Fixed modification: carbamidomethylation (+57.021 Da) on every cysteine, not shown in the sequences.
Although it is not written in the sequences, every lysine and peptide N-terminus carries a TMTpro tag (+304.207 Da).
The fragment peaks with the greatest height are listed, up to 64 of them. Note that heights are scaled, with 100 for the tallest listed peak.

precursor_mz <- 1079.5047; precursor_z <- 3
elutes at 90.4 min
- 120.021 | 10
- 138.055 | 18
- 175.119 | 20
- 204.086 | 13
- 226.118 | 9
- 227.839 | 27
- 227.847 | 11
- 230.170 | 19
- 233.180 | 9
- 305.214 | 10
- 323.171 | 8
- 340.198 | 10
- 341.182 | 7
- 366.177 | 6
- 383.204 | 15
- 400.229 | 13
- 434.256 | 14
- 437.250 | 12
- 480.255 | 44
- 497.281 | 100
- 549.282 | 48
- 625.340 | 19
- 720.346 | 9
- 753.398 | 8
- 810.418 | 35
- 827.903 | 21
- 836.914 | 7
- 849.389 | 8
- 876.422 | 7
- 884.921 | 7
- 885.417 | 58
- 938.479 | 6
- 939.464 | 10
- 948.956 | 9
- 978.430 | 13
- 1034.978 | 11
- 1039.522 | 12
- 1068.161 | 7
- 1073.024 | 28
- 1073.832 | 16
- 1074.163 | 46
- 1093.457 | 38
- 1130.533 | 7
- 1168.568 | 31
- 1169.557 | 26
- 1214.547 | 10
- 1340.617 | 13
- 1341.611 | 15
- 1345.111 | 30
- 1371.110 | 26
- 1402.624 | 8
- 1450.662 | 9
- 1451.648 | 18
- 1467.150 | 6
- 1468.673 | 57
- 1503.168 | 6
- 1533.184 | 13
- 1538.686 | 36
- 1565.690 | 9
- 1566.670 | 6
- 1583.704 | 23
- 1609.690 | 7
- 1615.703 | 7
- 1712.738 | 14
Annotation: 175.119: y(1) +R, 400.229: y(3) +PQ, 497.281: y(4) +P, 625.340: y(5) +Q, 753.398: y(6) +Q, 810.418: y(7) +G, 938.479: y(8) +Q, 1039.522: y(9) +T, 1168.568: y(10) +E, 1340.617: y(12) +GD, 1468.673: y(13) +Q, 434.256: b(1) +E, 549.282: b(2) +D, 720.346: b(4) +GN, 849.389: b(5) +E, 978.430: b(6) +E, 1093.457: b(7) +D, 827.903: b(9)++ +KE, 884.921: b(10)++ +N, 948.956: b(11)++ +Q, 1034.978: b(13)++ +GD, 383.204: y(3)-NH3, 480.255: y(4)-NH3, 1450.662: y(13)-H2O, 1451.648: y(13)-NH3, 1565.690: y(14)-NH3, 1073.832: prec-NH3+++, 226.118: internal QP, 323.171: internal QPP, 305.214: tag ion, 1074.163: prec-NH3+++ isotope, 1341.611: y(12) isotope
Likeliest peptide: EDGNEEDKENQGDETQGQQPPQR
Posterior probability: 0.90
Theoretical neutral mass: 3235.5111 Da
Share of listed intensity explained: 59%
Backbone bonds with an ion: 18 of 22
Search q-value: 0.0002
From protein: Y-box-binding protein 1 (YBX1, P67809)
Residues: 257-279
Residues the ladder does not order: G3-N4, K8-E9, G12-D13, P21-Q22

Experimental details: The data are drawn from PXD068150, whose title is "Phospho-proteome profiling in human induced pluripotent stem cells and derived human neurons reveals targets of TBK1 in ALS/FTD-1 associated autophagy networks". The sample originates from Homo sapiens. For digestion, trypsin was used. These are HCD spectra.